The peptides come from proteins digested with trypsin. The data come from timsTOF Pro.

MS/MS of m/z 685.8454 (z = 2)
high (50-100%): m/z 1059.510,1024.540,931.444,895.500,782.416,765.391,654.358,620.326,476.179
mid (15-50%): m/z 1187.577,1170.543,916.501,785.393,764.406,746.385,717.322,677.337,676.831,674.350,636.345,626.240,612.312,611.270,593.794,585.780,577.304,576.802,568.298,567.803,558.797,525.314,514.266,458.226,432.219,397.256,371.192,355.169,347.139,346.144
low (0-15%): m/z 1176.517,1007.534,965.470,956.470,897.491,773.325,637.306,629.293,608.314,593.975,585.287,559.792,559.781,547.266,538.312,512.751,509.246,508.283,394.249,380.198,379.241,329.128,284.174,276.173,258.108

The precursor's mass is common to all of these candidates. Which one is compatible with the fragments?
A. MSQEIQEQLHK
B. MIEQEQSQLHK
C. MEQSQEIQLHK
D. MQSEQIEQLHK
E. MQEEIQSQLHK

A = MSQEIQEQLHK. The b and y ions that match come to 12 for A, 4 for B, 6 for C, 10 for D and 4 for E.

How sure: 99%
Matched peaks:
258.108,int QE
284.174,y2
329.128,b3-H2O
347.139,b3
371.192,int QEI
397.256,y3
458.226,int SQEI
476.179,b4
508.283,y4-NH3
525.314,y4
567.803,y9-H2O 2+
568.298,y9-NH3 2+
576.802,y9 2+
620.326,y10 2+
636.345,y5-H2O
654.358,y5
676.831,prec-H2O 2+
677.337,prec-H2O 2+ isotope
717.322,b6
764.406,y6-H2O
765.391,y6-NH3
782.416,y6
895.500,y7
1024.540,y8